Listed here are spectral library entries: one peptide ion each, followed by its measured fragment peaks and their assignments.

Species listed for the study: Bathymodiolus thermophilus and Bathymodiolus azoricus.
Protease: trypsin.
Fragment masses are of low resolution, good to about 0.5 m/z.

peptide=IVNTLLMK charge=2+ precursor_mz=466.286
147.10 3 y1
185.19 11 a2
187.15 1
200.07 1
213.14 18 b2
218.21 7
221.11 2
232.99 1
249.19 4
272.33 2
278.27 3 y2
300.19 4
320.31 3
327.30 2
349.76 1
352.14 1
360.42 2
365.21 2
373.62 2
391.41 4 y3
405.33 2
405.94 2
407.74 2
409.11 3
410.07 1
413.48 1
415.60 1
416.64 7
422.24 3
425.35 1
427.87 1
428.67 2
430.18 2
431.22 2
432.40 2
433.51 2
435.89 1
437.54 2
438.34 4
443.56 1
444.74 2
445.51 2
447.65 5
448.52 6
449.35 3
451.08 3
452.23 4
453.46 4
454.34 4
455.18 2
456.57 15
457.52 25 prec-H2O 2+
458.53 2
459.34 2
459.97 5
460.71 1
476.58 1
486.01 1
504.48 2 y4
527.66 1
532.27 2
533.36 1
539.33 2
540.22 3
541.25 2
544.38 1
548.55 23
549.64 4
552.13 2
555.40 16
571.89 1
578.03 1
580.39 3
583.47 1
584.42 2
586.31 1
588.56 2
591.74 2
597.39 2
605.47 7 y5
613.76 2
618.29 1
632.87 3
641.62 10
642.58 2
646.41 2
654.37 3 b6
669.49 1
701.45 6 y6-H2O
703.63 2
717.66 1
719.40 100 y6
720.47 5 y6 13C
732.55 1
767.62 2 b7-H2O
768.53 1 b7-H2O 13C
784.98 2
785.59 2
817.83 2
818.52 4 y7
Chance of being right: 0.99

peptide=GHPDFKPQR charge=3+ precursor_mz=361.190
122.11 1
129.17 2
167.07 2
178.10 6
195.13 23 b2
196.13 1
200.75 2 y3 2+
276.14 4
301.00 1
323.13 1
333.11 1
338.42 74 y5 2+
339.36 1
340.18 1
341.18 1
342.17 3
343.24 3
344.06 2
345.85 1
349.27 2
351.68 4
352.46 4
353.09 1
354.44 3
355.27 4 prec-H2O 3+
395.81 1
400.31 14 y3
401.32 2 y3 13C
407.24 27 b4
408.21 4 b4 13C
426.96 1
435.37 1
436.06 2
444.51 100 y7 2+
456.10 5
554.27 2 b5
675.52 2
Chance of being right: 0.99

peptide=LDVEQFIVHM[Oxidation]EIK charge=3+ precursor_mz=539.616
183.09 3
201.10 4
229.07 11 b2
260.28 4 y2
272.26 2
410.97 2
439.07 3
443.29 5
449.73 3
452.88 3
457.40 3
463.85 7
466.06 7
475.70 3
476.76 2
479.08 3
483.50 3
490.90 3
493.09 3
498.33 3
499.39 5
500.32 5
502.22 3
503.49 5
504.46 4
505.42 4
506.53 3
507.52 5
508.74 5
509.69 3
510.67 7
512.52 7
514.41 5
515.24 7
516.05 6
516.93 14 y8 2+
517.82 6
518.59 10
519.70 9
520.98 20
522.09 16
523.13 5
524.04 14
525.11 10
525.90 4
526.83 15
527.83 19
529.00 8
530.18 23
530.92 11
531.68 6
532.59 4
533.22 3
572.31 7
580.94 11 y9 2+
581.60 3
585.25 3 b5
604.55 3
609.10 3
616.09 5
620.16 4
621.01 3
631.97 4
636.55 12 y10-H2O 2+
637.83 4
644.18 5
645.52 39 y10 2+
646.85 3
652.50 5
656.67 3
661.52 3
662.83 5
664.64 4
668.29 3
670.68 7
671.52 4
673.47 7
679.28 5
680.00 4
681.02 3
681.87 3
684.96 3
686.16 4
687.28 2
694.89 100 y11 2+
695.52 38
700.73 4
702.81 3
708.03 5
716.37 3
729.59 5
732.27 3 b6
743.14 3
743.90 5
744.71 3
751.60 4
752.61 40 y12 2+
772.49 3 y6
861.55 3
862.68 6
Chance of being right: 0.99